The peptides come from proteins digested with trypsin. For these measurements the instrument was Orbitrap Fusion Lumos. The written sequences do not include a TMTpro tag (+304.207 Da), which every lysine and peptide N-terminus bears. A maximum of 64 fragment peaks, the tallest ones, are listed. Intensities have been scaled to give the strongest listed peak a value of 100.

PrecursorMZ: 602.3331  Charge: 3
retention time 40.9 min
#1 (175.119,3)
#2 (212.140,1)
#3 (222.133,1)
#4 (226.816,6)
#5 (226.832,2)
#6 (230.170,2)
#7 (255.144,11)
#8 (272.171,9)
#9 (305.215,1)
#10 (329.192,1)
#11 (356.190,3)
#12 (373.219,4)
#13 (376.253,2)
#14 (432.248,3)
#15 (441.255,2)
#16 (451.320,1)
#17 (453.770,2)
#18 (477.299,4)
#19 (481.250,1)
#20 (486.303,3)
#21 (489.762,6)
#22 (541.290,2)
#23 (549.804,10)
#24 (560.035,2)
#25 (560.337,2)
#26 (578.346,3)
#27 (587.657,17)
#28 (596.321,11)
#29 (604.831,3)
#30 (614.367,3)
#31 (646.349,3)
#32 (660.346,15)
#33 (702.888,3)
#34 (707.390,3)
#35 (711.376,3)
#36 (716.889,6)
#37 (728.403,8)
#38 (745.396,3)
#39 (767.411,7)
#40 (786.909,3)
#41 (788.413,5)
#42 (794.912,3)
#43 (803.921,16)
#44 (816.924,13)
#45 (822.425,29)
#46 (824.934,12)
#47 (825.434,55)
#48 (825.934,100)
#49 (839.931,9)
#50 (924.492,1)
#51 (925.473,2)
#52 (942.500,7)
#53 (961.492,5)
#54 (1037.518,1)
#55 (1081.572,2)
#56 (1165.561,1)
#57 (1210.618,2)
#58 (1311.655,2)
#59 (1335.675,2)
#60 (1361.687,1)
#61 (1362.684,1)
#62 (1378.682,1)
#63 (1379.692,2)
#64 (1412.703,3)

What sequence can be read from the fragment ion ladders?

For the precursor at m/z 602.3331 in charge state 3+, the neutral mass is 1803.977 Da.

y ions, from the C-terminus, starting at water plus a proton (19.018):
y1 175.119: +156.101 = R
y2 272.171: +97.052 = P
y3 373.219: +101.048 = T
y4 486.303: +113.084 = L/I
y5 614.367: +128.064 = Q
y6 728.403: +114.036 = N
y8 942.500: +214.097 = perhaps D + V (order unknown)
Gap between the last y ion and the whole peptide (MH+): 862.48 = an open gap

b ions read from the N-terminal end; the starting point is a proton (1.007):
b1 376.253: +375.246 = A with the terminal +304.21
b2 477.299: +101.046 = T
b3 578.346: +101.047 = T
b4 707.390: +129.044 = E

Across the two ladders, b 707.390 to the complement of y 942.500: 156.10 = R

The steps fix ATTER[gap 214.097]NQLTPR, where a mass stands for residues that they leave open. I and L are not distinguished.

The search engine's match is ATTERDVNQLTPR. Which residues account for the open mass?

- DV: calculated 214.095, observed 214.097
Peptide mass: 1803.976 Da (calculated).

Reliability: 99%
Peak labels: 175.12 y1, 255.14 y2-NH3, 272.17 y2, 305.22 cleaved tag, 356.19 y3-NH3, 373.22 y3, 376.25 b1, 432.25 b5²⁺, 477.30 b2, 481.25 b6-NH3²⁺, 486.30 y4, 489.76 b6²⁺, 541.29 y9-NH3²⁺, 549.80 y9²⁺, 560.34 b3-H2O, 578.35 b3, 596.32 b8²⁺, 614.37 y5, 660.35 b9²⁺, 707.39 b4, 711.38 y6-NH3, 716.89 b10²⁺, 728.40 y6, 767.41 b11²⁺, 924.49 y8-H2O, 925.47 y8-NH3, 942.50 y8, 961.49 b6-NH3, 1081.57 y9-NH3, 1210.62 y10-NH3, 1311.66 y11-NH3, 1412.70 y12-NH3